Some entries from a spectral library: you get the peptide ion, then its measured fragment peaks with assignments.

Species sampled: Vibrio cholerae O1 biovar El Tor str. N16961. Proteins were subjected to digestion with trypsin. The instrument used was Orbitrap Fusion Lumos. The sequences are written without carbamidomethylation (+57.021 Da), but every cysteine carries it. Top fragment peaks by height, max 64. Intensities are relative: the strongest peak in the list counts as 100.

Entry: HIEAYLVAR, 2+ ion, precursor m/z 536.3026
[102.055,3.3](E immonium) [110.072,31.2](H immonium)
[120.081,6.2] [129.103,15.5]
[130.065,13.4] [130.086,3.9]
[136.076,18.5](Y immonium) [147.113,6.0]
[149.045,18.4] [167.056,8.6]
[169.134,10.1] [170.060,6.2]
[173.092,3.3] [175.119,17.8](y1)
[185.165,3.6] [197.128,4.7]
[198.088,3.3] [201.088,4.8]
[201.122,3.3] [221.085,7.0]
[223.064,6.3] [223.156,38.8](a2)
[239.095,5.8] [244.166,7.0]
[251.150,22.0](b2) [272.125,3.3]
[281.051,36.6] [299.062,100.0]
[300.062,6.0] [341.018,4.9]
[344.976,8.4] [351.177,11.4]
[359.029,13.9] [362.180,4.2](b3-H2O)
[377.176,5.3] [412.733,4.0]
[413.234,4.2] [413.737,6.6]
[415.037,43.6] [438.237,3.7]
[485.190,3.4] [503.108,14.7]
[509.268,5.8] [571.400,4.5]
[577.295,6.9] [621.378,4.0](y5)
[622.360,10.3] [628.346,7.3]
[629.362,13.4] [630.354,5.5]
[663.349,4.0] [692.410,10.5](y6)
[699.454,5.9] [705.357,7.4]
[751.401,8.2] [757.468,3.4]
[803.439,3.4](y7-H2O) [821.452,62.8](y7)
[824.466,3.4] [825.472,6.1]
[826.466,10.4] [914.462,6.4]
[934.536,27.6](y8) [971.482,6.6]
Est. probability: 99%

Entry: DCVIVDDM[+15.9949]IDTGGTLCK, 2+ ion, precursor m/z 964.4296
[110.071,6.9] [120.080,5.6]
[129.102,25.2](y1-H2O) [133.061,13.4]
[136.075,6.2] [147.112,8.7](y1)
[175.118,8.5] [175.144,11.1]
[185.164,6.9] [213.159,7.2]
[215.141,6.0] [242.150,5.6]
[248.069,8.7](a2) [258.108,7.2]
[276.065,54.5](b2) [276.194,7.4]
[284.125,64.6] [307.143,15.1](y2)
[313.152,6.9] [341.147,7.0]
[375.133,57.6](b3) [390.236,7.0]
[447.257,51.1] [488.216,12.6](b4)
[560.283,5.7](y5-H2O) [614.387,11.5]
[633.334,7.4] [635.318,13.6](y6)
[675.344,7.1] [690.360,39.3]
[732.372,32.1] [736.367,19.5](y7)
[759.388,5.8] [774.258,10.1]
[777.392,100.0] [788.271,6.5]
[792.269,6.1] [798.252,7.2]
[800.386,5.9] [816.274,12.7]
[819.399,91.7] [821.279,5.7]
[834.281,12.8] [851.384,18.5](y8)
[887.345,7.5] [890.476,51.7]
[929.360,7.5] [932.485,59.4]
[1003.560,17.2] [1045.569,20.4]
[1047.510,5.5](y10-CH4SO) [1084.607,6.4]
[1111.526,5.7](y10) [1180.551,6.4]
[1226.533,7.6](y11) [1227.561,7.3]
[1259.590,7.5] [1277.593,21.8]
[1278.574,10.1] [1341.552,17.8](y12)
[1376.627,14.3](y13-CH4SO) [1377.647,9.6]
[1440.625,8.2](y13) [1441.631,10.9](y13 isotope)
Est. probability: 99%

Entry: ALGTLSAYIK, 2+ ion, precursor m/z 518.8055
[110.072,3.0] [120.081,13.5]
[129.103,3.4](y1-H2O) [130.087,2.1](y1-NH3)
[136.076,4.1](Y immonium) [147.113,6.6](y1)
[149.045,3.2] [157.134,91.3](a2)
[159.077,2.6](GT internal) [171.113,2.1](LG internal)
[175.119,3.8] [185.129,27.1](b2)
[187.145,1.8] [205.097,2.8]
[217.134,3.1] [232.141,1.8]
[242.150,5.2](b3) [245.129,2.0]
[254.150,4.0](LGT-H2O internal) [260.197,6.2](y2)
[272.162,2.3](LGT internal) [281.052,5.0]
[298.176,1.7] [299.062,10.7]
[322.140,3.8](SAY internal) [325.188,3.1](b4-H2O)
[343.199,3.2](b4) [344.977,2.3]
[359.029,1.7] [389.230,3.8](y7-H2O 2+)
[394.209,1.8] [412.219,3.2]
[415.038,4.0] [417.741,8.7](y8-H2O 2+)
[423.261,8.3](y3) [430.232,2.3]
[435.225,3.2](LSAY internal) [460.253,3.9]
[474.283,6.1](y9-H2O 2+) [478.208,1.7]
[479.275,2.1] [488.278,3.8]
[494.298,5.8](y4) [509.802,2.6](parent-H2O 2+)
[528.784,3.8] [547.289,1.9]
[557.273,3.3] [565.300,2.0]
[575.283,8.4] [577.310,2.8]
[581.331,19.8](y5) [593.293,4.7]
[607.320,3.2] [625.837,9.1]
[678.367,3.4] [688.368,5.7]
[694.415,17.3](y6) [706.378,2.2]
[795.462,10.2](y7) [834.473,17.2](y8-H2O)
[848.463,4.0] [852.484,100.0](y8)
[919.501,4.2] [965.568,2.6](y9)
Est. probability: 99%